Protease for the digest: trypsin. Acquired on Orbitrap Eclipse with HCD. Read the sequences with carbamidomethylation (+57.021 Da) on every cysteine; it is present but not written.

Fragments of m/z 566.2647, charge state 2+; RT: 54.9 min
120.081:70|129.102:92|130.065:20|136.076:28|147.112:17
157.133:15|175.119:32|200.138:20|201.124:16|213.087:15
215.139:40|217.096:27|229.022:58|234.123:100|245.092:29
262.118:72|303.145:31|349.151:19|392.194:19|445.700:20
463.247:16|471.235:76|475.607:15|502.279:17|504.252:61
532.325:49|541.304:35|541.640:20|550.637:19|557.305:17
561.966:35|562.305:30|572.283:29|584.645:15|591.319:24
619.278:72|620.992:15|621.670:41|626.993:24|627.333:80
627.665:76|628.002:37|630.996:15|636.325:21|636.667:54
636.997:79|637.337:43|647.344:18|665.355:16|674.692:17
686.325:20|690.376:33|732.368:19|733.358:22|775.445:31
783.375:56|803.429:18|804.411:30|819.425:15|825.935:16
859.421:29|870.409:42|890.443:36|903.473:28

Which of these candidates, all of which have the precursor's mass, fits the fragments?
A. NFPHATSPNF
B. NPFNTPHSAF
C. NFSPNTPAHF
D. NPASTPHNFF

NFSPNTPAHF, candidate C. b and y ions matched: 2 for A, 0 for B, 9 for C and 0 for D.

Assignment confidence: almost certain, 99%
Peak annotations:
a2: 234.123
y4: 471.235
b2: 262.118
imm F: 120.081
y7: 783.375
y8: 870.409
y2: 303.145
b2-NH3: 245.092
y5: 572.283
y6: 686.325
b3: 349.151
y7++: 392.194